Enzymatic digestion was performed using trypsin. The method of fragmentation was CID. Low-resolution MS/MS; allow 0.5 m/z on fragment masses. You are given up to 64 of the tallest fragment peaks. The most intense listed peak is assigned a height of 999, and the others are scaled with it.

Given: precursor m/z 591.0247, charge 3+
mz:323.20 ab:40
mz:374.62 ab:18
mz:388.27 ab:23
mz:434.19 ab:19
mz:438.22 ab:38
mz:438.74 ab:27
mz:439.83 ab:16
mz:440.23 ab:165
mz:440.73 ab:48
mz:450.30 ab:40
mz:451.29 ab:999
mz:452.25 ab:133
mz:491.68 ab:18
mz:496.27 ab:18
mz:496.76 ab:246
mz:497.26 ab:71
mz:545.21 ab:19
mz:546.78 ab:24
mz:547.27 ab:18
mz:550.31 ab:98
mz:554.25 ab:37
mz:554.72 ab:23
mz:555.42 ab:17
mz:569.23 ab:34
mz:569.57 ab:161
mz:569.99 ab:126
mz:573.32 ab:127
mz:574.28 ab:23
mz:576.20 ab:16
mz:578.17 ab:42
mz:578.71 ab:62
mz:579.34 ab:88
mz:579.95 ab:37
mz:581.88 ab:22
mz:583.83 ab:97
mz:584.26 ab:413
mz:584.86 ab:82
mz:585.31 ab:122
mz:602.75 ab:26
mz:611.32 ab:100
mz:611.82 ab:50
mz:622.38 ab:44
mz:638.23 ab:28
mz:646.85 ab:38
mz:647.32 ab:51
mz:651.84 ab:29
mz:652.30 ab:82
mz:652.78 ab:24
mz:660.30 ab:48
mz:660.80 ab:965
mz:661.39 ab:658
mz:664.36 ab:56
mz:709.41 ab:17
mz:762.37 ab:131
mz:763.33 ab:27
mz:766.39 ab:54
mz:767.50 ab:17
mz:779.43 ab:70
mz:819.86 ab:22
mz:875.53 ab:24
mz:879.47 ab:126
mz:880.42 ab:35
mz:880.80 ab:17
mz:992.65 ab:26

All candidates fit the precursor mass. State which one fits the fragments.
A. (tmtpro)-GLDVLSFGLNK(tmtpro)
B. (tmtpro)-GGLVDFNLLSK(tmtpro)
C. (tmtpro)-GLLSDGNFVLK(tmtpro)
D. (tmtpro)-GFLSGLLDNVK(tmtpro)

(tmtpro)-GFLSGLLDNVK(tmtpro), listed as D.

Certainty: almost certain
Peak identities: 440.23 b6 2+; 451.29 y1; 452.25 y1 isotope; 496.76 b7 2+; 550.31 y2; 554.25 b8 2+; 611.32 b9 2+; 622.38 b3; 647.32 y3-NH3; 651.84 b10-H2O 2+; 660.80 b10 2+; 664.36 y3; 709.41 b4; 762.37 y4-NH3; 763.33 y4-NH3 isotope; 766.39 b5; 767.50 b5 isotope; 779.43 y4; 879.47 b6; 880.42 b6 isotope; 992.65 b7